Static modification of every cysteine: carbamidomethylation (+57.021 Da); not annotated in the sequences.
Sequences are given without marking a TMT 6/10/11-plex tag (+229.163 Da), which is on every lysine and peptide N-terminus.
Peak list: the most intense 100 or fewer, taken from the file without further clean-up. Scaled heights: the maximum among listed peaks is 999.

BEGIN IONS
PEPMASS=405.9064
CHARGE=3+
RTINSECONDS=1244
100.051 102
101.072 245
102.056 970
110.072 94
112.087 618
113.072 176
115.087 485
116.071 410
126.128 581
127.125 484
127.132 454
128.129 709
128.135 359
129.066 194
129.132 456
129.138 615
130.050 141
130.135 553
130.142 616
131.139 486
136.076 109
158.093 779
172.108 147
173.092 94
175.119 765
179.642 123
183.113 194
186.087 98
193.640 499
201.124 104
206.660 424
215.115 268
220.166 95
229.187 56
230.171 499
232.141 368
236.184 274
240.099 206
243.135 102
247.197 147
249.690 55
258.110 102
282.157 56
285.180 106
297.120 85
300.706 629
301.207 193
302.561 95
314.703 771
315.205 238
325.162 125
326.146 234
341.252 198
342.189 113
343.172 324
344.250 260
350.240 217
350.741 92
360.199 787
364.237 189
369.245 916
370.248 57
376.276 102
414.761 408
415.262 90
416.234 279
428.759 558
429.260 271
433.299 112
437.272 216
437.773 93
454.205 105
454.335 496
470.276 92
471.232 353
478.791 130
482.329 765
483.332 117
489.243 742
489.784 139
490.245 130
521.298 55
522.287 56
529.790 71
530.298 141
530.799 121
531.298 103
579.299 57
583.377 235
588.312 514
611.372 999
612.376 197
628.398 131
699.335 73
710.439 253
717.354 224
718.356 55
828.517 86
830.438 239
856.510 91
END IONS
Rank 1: RLEVEQGR
ID confidence: firm, 99%
Runners-up: none in contention
Mods: only the fixed ones
Calculated mass: 1214.6934 Da
Matched intensity: 66%
Bonds covered: 7 of 7
Order taken from the database: none
Peak identities: 101.07 (imm. Q), 102.06 (imm. E), 112.09 (imm. R-17), 126.13 (reporter), 127.13 (reporter), 127.13 (reporter), 128.13 (reporter), 128.14 (reporter), 129.13 (reporter), 129.14 (reporter), 130.14 (reporter), 130.14 (reporter), 131.14 (reporter), 158.09 (y1-17), 175.12 (y1), 186.09 (int. QG), 193.64 (b1^2+), 215.12 (y2-17), 230.17 (tag ion), 232.14 (y2), 240.10 (int. EQ-18), 243.14 (int. LE), 258.11 (int. EQ), 314.70 (b3^2+), 315.21 (b3^2+ iso1), 342.19 (y3-18), 343.17 (y3-17), 360.20 (y3), 364.24 (b4^2+), 428.76 (b5^2+), 429.26 (b5^2+ iso1), 471.23 (y4-18), 482.33 (b2-17), 483.33 (b2-17 iso1), 489.24 (y4), 490.25 (y4 iso1), 521.30 (b7^2+), 588.31 (y5), 611.37 (b3-17), 612.38 (b3-17 iso1), 628.40 (b3), 710.44 (b4-17), 717.35 (y6), 718.36 (y6 iso1), 828.52 (a5), 830.44 (y7), 856.51 (b5)

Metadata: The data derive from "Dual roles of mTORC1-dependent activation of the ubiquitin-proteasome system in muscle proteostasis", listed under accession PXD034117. Species sampled: Mus musculus. Sample conditions: material: skeletal muscle. Proteins were cut into peptides with trypsin. Acquired on Q Exactive HF.